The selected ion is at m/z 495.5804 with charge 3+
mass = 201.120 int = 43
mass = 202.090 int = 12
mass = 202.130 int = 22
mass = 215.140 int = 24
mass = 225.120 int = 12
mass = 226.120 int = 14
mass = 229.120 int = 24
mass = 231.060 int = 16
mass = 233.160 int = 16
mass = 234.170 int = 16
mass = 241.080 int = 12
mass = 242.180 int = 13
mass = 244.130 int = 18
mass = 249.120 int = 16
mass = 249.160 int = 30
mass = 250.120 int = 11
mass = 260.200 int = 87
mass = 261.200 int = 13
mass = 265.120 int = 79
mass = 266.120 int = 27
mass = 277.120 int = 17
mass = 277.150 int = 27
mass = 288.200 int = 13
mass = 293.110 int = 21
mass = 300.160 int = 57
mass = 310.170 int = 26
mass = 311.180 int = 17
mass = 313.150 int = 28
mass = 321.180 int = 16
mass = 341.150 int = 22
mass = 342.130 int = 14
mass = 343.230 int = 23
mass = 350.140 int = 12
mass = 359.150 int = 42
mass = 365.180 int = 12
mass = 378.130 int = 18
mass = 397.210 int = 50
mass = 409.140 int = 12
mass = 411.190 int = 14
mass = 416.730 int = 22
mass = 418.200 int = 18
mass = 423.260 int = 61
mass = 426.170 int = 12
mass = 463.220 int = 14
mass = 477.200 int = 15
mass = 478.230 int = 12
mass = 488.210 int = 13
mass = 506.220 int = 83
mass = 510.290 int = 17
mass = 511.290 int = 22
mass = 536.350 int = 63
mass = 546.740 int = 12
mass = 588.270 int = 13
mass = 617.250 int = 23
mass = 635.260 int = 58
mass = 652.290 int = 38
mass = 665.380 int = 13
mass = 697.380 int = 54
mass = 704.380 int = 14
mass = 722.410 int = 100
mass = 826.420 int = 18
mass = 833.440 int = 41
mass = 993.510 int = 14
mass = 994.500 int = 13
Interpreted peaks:
260.200: y2 +LK
423.260: y3 +Y
536.350: y4 +L
665.380: y5 +E
722.410: y6 +G
244.130: b2 +KN(+0.98)
359.150: b3 +D
506.220: b4 +F
635.260: b5 +E
833.440: y7-17
416.730: y7-18^2+
226.120: b2-18
341.150: b3-18
342.130: b3-17
488.210: b4-18
617.250: b5-18
478.230: a4
378.130: int N(+0.98)DF
463.220: int GELY
Top candidate: KN(+0.98)DFEQGELYLK (fairly high)
Modified residues: deamidation on N2
Elemental formula: C67H101N15O23
Precursor error: -0.1 ppm
Cleavages seen: 9 of 11
Protein: Serine beta-lactamase-like protein LACTB, mitochondrial (Lactb, D3ZFJ6)
Protein positions: 287-298
Organism: Rattus norvegicus

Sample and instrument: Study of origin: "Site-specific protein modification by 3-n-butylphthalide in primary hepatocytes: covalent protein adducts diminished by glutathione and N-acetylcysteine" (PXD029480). Biological source: Rattus norvegicus. Proteins were digested with trypsin. Tandem mass spectra were obtained on Q Exactive HF-X.